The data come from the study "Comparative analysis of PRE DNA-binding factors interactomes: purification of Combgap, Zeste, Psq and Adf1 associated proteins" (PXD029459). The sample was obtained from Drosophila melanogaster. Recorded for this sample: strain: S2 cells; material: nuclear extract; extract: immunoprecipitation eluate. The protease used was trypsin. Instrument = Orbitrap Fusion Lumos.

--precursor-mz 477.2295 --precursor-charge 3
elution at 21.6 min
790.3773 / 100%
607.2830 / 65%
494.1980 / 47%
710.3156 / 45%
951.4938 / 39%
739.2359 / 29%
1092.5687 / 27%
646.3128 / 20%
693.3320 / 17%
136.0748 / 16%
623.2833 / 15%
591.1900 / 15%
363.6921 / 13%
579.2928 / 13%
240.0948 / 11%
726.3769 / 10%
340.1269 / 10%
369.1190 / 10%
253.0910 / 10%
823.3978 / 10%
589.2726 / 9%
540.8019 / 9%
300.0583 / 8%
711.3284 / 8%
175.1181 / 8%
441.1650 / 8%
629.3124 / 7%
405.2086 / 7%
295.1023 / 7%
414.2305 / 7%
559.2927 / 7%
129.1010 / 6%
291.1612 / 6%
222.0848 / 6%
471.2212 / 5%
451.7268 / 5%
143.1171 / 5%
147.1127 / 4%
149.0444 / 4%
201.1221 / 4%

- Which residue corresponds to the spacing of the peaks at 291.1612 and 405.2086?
  The gap comes to 114.0474. The residue that fits is asparagine (N), residue mass 114.0429.

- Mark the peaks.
  y1 +K	147.1127
y3 +SG	291.1612
y4 +N	405.2086
y6 +M(ox)A	623.2833
y7 +S	710.3156
y8 +L	823.3978
b2 +HD	253.0910
b3 +S	340.1269
b5 +PG	494.1980
b6 +L	607.2830
y1-H2O	129.1010
y7-CH4SO	646.3128
b6-H2O	589.2726
precursor-H2O 3+	471.2212

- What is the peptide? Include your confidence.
  1) HDSPGLLSM(ox)ANSGK 0.99

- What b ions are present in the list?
  b2, b3, b5 and b6.